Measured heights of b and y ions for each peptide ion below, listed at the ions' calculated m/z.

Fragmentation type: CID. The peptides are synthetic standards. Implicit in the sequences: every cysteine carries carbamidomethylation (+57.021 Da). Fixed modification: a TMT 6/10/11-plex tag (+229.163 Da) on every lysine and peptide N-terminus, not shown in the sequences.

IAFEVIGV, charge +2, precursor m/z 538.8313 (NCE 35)
175.108 8 y2;
288.192 22 y3;
516.303 19 y5;
690.402 5 b4;
789.471 100 b5;
902.555 38 b6;
959.576 11 b7

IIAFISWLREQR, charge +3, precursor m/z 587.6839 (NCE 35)
175.119 4 y1;
294.664 1 y4^2;
303.178 37 y2;
343.254 10 b1;
351.206 1 y5^2;
432.220 8 y3;
444.246 3 y6^2;
456.338 8 b2;
487.762 5 y7^2;
527.375 17 b3;
544.304 18 y8^2;
617.838 2 y9^2;
653.357 3 y10^2;
665.416 24 b9^2;
674.444 30 b4;
701.405 3 y5;
709.899 23 y11^2;
729.937 100 b10^2;
787.528 10 b5;
793.966 24 b11^2;
874.560 8 b6

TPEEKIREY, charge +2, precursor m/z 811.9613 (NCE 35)
331.218 31 b1;
467.225 6 y3;
469.287 4 y5^2;
522.310 2 b5^2;
533.808 8 y6^2;
557.313 17 b3;
578.853 3 b6^2;
580.309 5 y4;
646.856 54 y8^2;
656.903 29 b7^2;
686.356 16 b4;
721.424 42 b8^2;
937.567 25 y5;
1043.614 5 b5;
1066.609 24 y6;
1156.698 5 b6;
1195.652 2 y7;
1292.705 100 y8

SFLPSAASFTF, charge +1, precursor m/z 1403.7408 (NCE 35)
464.271 29 b2;
577.355 91 b3;
643.309 1 y6;
674.407 5 b4;
761.440 24 b5;
827.393 39 y8;
832.477 53 b6;
903.514 77 b7;
940.477 14 y9;
990.546 60 b8;
1087.546 2 y10;
1137.614 60 b9;
1238.662 100 b10

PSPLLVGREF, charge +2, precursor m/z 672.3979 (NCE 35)
295.129 1 y2;
327.223 4 b1;
414.255 42 b2;
417.248 2 y7^2;
451.230 2 y3;
465.774 1 y8^2;
508.251 26 y4;
509.290 7 y9^2;
511.308 14 b3;
525.337 99 b8^2;
589.858 100 b9^2;
607.320 14 y5;
624.392 39 b4;
720.404 12 y6;
737.476 77 b5;
833.488 4 y7;
836.544 65 b6;
893.566 20 b7;
930.541 77 y8;
1017.573 20 y9